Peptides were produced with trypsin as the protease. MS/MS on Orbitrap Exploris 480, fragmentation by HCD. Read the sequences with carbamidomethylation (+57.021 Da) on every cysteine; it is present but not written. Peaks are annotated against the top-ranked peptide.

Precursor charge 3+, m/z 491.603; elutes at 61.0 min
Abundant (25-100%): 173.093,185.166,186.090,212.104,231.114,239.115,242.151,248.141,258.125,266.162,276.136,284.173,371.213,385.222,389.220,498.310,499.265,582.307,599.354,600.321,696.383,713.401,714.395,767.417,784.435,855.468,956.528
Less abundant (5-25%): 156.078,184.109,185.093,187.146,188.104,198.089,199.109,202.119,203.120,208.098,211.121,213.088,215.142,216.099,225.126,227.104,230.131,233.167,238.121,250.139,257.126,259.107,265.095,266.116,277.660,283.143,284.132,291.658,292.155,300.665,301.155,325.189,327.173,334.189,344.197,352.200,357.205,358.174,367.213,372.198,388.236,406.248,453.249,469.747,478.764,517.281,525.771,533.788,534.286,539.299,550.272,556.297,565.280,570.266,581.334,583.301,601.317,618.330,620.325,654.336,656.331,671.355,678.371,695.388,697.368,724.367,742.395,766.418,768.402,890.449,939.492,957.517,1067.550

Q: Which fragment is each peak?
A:
284.17	y2+
385.22	y3+
498.31	y4+
599.35	y5+
713.40	y6+
357.21	y6++
784.44	y7+
855.47	y8+
956.53	y9+
478.76	y9++
276.14	b2+
389.22	b3+
517.28	b4+
618.33	b5+
266.16	y2-H2O+
367.21	y3-H2O+
184.11	y3-H2O++
695.39	y6-H2O+
766.42	y7-H2O+
767.42	y7-NH3+
939.49	y9-NH3+
1067.55	y10-NH3+
533.79	y10-H2O++
534.29	y10-NH3++
258.13	b2-H2O+
259.11	b2-NH3+
371.21	b3-H2O+
372.20	b3-NH3+
499.27	b4-H2O+
600.32	b5-H2O+
671.36	b6-H2O+
742.40	b7-H2O+
248.14	a2+
173.09	TA internal
186.09	AN internal
187.15	TI-CO internal
188.10	NT-CO internal
198.09	NT-H2O internal
211.12	TH-CO internal
215.14	TI internal
216.10	NT internal
239.12	TH internal
242.15	IQ internal
257.13	AAN internal
283.14	QTA-H2O internal
301.16	QTA internal
334.19	ITH-H2O internal
352.20	ITH internal
358.17	TAAN internal
453.25	TITH internal

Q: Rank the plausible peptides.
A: QFIQTAANTITHK (0.99)